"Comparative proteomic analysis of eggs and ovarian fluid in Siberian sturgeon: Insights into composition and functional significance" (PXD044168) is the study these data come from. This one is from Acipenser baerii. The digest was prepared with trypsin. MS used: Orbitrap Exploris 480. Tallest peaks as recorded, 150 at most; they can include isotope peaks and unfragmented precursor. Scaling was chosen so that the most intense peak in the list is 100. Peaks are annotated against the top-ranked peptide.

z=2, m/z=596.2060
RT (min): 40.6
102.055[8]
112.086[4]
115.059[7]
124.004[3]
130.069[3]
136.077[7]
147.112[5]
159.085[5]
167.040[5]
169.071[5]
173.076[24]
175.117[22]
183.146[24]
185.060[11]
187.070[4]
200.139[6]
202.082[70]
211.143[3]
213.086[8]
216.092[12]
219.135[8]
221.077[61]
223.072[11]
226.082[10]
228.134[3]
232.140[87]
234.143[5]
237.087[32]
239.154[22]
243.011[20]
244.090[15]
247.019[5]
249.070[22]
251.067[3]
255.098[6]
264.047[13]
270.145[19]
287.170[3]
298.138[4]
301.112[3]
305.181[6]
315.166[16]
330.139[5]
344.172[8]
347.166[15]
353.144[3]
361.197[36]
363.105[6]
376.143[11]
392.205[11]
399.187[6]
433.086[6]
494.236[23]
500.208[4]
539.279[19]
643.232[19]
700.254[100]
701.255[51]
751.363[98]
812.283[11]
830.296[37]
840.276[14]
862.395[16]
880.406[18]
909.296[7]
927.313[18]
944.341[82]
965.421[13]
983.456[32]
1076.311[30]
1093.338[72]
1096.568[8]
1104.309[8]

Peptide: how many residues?
The peptide has 10 residues.

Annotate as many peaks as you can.
y1+ 175.117
y2+ 232.140
y3+ 347.166
y4+ 494.236
y5+ 643.232
y6+ 700.254
b2+ 249.070
y3-NH3+ 330.139
a2+ 221.077
internal-NEG 301.112
Imm-E 102.055
Imm-R-NH3 112.086
y6+ isotope 701.255

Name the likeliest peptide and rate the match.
{"VC(mmts)NEGC(mmts)FDGR": 0.99}

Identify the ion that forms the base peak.
m/z 700.254 = y6+; the last 6 residues (GCFDGR), charge 1+.

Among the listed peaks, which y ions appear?
y1, y2, y3, y4, y5 and y6.

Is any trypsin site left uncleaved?
There are none.